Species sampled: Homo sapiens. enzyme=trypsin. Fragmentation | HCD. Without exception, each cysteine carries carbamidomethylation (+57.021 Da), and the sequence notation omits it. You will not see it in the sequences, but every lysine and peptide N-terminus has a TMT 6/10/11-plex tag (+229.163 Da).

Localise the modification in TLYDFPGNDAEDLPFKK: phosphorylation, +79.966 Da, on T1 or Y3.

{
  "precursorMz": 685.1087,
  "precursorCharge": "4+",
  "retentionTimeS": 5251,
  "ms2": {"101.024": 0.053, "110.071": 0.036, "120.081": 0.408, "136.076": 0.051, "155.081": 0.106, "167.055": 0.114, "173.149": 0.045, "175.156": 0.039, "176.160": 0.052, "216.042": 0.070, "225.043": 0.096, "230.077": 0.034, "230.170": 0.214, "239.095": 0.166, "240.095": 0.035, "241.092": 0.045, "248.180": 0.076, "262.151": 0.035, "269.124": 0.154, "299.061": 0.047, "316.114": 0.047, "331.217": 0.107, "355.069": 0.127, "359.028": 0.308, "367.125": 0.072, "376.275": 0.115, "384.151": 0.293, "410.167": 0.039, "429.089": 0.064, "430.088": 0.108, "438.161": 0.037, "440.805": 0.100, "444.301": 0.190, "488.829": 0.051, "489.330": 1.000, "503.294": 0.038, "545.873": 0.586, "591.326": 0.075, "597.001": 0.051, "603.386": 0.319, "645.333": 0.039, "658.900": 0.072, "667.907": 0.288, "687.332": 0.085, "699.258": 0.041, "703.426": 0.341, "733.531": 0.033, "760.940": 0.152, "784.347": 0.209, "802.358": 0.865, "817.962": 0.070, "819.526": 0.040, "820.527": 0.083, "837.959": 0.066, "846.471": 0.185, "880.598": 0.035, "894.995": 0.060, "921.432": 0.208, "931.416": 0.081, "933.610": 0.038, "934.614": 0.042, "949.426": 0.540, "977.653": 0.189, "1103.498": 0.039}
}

The site is Y3, and the peptide is written TLY(ph)DFPGNDAEDLPFKK. For b1 at 331.217 and b2 at 444.301, Y3 gives a match and placement on T1 gives none.

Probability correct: 0.99
Explained peaks:
120.081 → imm. F
136.076 → imm. Y
155.081 → int(PG)
216.042 → imm. Y(ph)
230.077 → int(ND)
230.170 → cleaved tag
269.124 → int(PGN)
316.114 → int(DAE)
331.217 → b1
376.275 → y1
384.151 → int(PGND)
440.805 → y3^2
444.301 → b2
489.330 → y4^2
545.873 → y5^2
597.001 → y12^3
603.386 → y6^2
658.900 → y7-18^2
667.907 → y7^2
687.332 → b3
703.426 → y8^2
733.531 → y2
760.940 → y9^2
784.347 → b4-18
802.358 → b4
817.962 → y10^2
837.959 → y11-17^2
846.471 → y11^2
880.598 → y3
894.995 → y12^2
921.432 → a5
931.416 → b5-18
949.426 → b5
977.653 → y4
1103.498 → b7